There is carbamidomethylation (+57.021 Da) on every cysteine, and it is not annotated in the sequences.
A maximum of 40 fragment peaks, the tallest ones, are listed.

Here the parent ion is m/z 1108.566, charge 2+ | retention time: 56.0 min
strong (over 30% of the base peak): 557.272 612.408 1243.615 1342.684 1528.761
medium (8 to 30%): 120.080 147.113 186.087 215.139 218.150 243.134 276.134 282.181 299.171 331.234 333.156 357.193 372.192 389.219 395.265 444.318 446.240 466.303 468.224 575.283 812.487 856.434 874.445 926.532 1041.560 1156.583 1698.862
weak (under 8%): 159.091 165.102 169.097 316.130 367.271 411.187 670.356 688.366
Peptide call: ELFQGLWVSDDNAEPALLAK (confident)
Molecular formula: C101H154N24O32
Share of listed intensity explained: 94%
Backbone bonds with an ion: 15 of 19
Neutral mass: 2215.117 Da
Order taken from the database: E1-L2, F3-Q4, A13-E14, P15-A16
Peak labels: Imm-F (120.080); y1 (147.113); Imm-W (159.091); int PA (169.097); int QG (186.087); a2 (215.139); y2 (218.150); b2 (243.134); int FQ (276.134); int PAL (282.181); int QGL (299.171); y3 (331.234); int FQG (333.156); int GLW (357.193); b3-H2O (372.192); int LFQ (389.219); int PALL (395.265); y4 (444.318); int LFQG (446.240); int PALLA (466.303); b5-H2O (557.272); b5 (575.283); y6 (612.408); b6-H2O (670.356); b6 (688.366); y8 (812.487); b7-H2O (856.434); b7 (874.445); y9 (926.532); y10 (1041.560); y11 (1156.583); y12 (1243.615); y13 (1342.684); y14 (1528.761); y16 (1698.862)

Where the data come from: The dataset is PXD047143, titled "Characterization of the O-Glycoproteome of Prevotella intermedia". Sample origin: Prevotella intermedia ATCC 25611 = DSM 20706. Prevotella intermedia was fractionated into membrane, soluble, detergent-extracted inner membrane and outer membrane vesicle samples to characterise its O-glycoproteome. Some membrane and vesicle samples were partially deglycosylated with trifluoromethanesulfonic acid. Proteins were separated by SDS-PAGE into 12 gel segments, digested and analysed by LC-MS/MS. Recorded for this sample: strain: ATCC 25611. Protease: trypsin. Measured on Orbitrap Fusion Lumos.